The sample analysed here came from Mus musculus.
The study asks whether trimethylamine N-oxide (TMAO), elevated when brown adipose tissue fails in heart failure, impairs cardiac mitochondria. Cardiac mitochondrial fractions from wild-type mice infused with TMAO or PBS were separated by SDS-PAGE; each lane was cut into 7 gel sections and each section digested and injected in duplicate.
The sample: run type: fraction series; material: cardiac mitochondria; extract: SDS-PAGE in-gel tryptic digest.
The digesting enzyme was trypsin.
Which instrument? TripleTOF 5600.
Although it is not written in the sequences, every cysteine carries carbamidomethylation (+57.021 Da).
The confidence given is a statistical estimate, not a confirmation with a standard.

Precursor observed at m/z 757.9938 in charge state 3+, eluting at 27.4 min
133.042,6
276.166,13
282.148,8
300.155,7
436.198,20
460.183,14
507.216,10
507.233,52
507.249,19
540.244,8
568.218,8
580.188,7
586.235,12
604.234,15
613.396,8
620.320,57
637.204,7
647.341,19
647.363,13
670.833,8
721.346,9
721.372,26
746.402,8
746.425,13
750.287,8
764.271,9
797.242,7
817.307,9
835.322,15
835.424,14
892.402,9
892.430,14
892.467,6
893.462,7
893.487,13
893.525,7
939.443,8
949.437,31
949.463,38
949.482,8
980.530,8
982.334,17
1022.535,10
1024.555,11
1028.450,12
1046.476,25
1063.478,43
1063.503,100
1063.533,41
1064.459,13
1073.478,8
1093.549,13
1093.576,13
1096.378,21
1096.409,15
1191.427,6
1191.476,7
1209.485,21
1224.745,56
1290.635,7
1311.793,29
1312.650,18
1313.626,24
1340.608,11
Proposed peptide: EGICGSCAM[+15.9949]NINGGNTLACTR - almost certain
Modified residues: oxidation on M9; Calculated mass: 2270.9501 Da; Matched intensity: 48%; Protein match: Succinate dehydrogenase [ubiquinone] iron-sulfur subunit, mitochondrial (Sdhb, Q9CQA3); Species: Mus musculus; Neutral mass: 2270.960 Da; Stretches of unproven order: E1-I3, G5-S6, T20-R21
Peak annotations:
133.042,6 [immonium C(cam)]
276.166,13 [y2]
282.148,8 [b3-H2O]
300.155,7 [b3]
436.198,20 [y3]
460.183,14 [b4]
507.216,10 [unassigned]
507.233,52 [y4]
507.249,19 [unassigned]
540.244,8 [unassigned]
568.218,8 [unassigned]
580.188,7 [unassigned]
586.235,12 [b6-H2O]
604.234,15 [b6]
613.396,8 [unassigned]
620.320,57 [y5]
637.204,7 [unassigned]
647.341,19 [unassigned]
647.363,13 [unassigned]
670.833,8 [unassigned]
721.346,9 [unassigned]
721.372,26 [y6]
746.402,8 [unassigned]
746.425,13 [unassigned]
750.287,8 [unassigned]
764.271,9 [b7]
797.242,7 [unassigned]
817.307,9 [b8-H2O]
835.322,15 [b8]
835.424,14 [y7]
892.402,9 [unassigned]
892.430,14 [y8]
892.467,6 [unassigned]
893.462,7 [unassigned]
893.487,13 [unassigned]
893.525,7 [unassigned]
939.443,8 [unassigned]
949.437,31 [unassigned]
949.463,38 [y9]
949.482,8 [unassigned]
980.530,8 [unassigned]
982.334,17 [b9]
1022.535,10 [unassigned]
1024.555,11 [unassigned]
1028.450,12 [unassigned]
1046.476,25 [y10-NH3]
1063.478,43 [unassigned]
1063.503,100 [y10]
1063.533,41 [unassigned]
1064.459,13 [unassigned]
1073.478,8 [unassigned]
1093.549,13 [unassigned]
1093.576,13 [unassigned]
1096.378,21 [b10]
1096.409,15 [unassigned]
1191.427,6 [unassigned]
1191.476,7 [b11-H2O]
1209.485,21 [b11]
1224.745,56 [unassigned]
1290.635,7 [y12]
1311.793,29 [unassigned]
1312.650,18 [unassigned]
1313.626,24 [unassigned]
1340.608,11 [unassigned]